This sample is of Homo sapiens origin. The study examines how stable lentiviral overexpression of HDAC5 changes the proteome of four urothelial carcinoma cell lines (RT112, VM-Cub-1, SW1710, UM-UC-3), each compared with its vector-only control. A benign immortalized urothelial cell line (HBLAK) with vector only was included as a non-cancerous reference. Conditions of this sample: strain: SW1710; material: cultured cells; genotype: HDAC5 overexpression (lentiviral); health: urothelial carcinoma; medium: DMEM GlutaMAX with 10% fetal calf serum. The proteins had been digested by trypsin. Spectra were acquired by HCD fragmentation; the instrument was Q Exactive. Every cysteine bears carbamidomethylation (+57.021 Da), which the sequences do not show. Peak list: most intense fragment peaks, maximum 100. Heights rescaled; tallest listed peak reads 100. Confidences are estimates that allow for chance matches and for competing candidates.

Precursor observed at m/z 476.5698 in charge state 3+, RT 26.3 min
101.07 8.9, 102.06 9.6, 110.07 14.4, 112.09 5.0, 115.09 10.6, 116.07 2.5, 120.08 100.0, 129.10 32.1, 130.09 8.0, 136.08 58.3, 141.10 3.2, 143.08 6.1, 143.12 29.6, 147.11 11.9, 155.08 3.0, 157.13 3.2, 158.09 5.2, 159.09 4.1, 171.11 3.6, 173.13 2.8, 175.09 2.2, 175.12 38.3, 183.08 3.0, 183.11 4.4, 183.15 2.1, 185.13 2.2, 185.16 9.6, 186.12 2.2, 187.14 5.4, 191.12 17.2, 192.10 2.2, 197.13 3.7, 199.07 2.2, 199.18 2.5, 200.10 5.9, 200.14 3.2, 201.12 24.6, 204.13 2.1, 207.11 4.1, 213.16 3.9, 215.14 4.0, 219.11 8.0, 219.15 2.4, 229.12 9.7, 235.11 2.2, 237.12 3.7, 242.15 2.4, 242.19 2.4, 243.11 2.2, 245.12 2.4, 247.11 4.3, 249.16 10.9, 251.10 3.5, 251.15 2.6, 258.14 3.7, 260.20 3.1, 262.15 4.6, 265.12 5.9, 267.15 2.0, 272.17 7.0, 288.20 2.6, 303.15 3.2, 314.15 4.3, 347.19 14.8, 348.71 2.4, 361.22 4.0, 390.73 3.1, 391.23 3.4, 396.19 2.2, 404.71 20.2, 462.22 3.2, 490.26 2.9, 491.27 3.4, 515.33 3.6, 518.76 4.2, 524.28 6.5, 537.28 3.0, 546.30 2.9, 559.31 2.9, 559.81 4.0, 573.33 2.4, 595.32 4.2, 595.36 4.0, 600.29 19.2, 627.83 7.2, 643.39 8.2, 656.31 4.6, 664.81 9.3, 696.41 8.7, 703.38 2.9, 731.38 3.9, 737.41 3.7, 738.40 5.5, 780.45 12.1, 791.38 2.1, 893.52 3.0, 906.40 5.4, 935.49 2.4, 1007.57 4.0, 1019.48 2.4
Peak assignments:
175.12 y1
537.28 y4
347.19 y5 2+
404.71 y6 2+
462.22 y7 2+
518.76 y8 2+
600.29 y9 2+
664.81 y10 2+
229.12 b2
158.09 y1-NH3
791.38 y6-NH3
396.19 y6-NH3 2+
906.40 y7-NH3
1019.48 y8-NH3
656.31 y10-NH3 2+
201.12 a2
102.06 imm(E)
112.09 imm(R-NH3)
120.08 imm(F)
136.08 imm(Y)
Candidate peptides: {"VEYLDDRNTFR": "99%"}
Modifications: none
Error: +2.4 ppm
Share of listed intensity explained: 45%
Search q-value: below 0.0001
Protein: Cellular tumor antigen p53 (TP53, P04637)
Residues: 203-213
Organism: Homo sapiens
Observed mass: 1426.688 Da